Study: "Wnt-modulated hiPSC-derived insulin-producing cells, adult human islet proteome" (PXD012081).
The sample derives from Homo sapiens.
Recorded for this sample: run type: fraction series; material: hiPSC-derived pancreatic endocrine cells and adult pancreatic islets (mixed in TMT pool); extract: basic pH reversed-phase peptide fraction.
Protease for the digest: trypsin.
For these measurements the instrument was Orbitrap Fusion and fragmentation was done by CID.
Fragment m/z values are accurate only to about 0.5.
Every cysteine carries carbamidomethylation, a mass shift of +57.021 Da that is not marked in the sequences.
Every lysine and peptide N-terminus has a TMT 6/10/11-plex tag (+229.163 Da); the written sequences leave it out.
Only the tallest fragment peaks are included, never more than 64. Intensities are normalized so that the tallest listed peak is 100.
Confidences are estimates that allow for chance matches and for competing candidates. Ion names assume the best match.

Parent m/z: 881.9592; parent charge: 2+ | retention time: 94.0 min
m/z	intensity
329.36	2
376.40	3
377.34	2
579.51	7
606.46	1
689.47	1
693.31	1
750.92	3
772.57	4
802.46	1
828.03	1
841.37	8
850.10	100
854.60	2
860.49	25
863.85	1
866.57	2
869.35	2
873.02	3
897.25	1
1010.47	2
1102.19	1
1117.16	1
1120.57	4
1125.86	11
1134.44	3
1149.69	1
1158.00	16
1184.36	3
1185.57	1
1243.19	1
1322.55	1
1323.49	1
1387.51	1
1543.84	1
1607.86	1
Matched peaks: 376.40: y1, 579.51: b3, 606.46: y3, 873.02: p-H2O²⁺, 1010.47: b7, 1158.00: b8
Call: FSDNGFLM(+15.99)TEK - fairly high, 90%
PTMs: oxidation on M8
Molecular formula: C73[13C]8H125N15[15N]2O24S
Monoisotopic mass: 1761.9013 Da
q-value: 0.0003
Protein: Beta-mannosidase (MANBA, O00462)
Position in protein: 839-849
Taxon: Homo sapiens
Observed mass: 1761.904 Da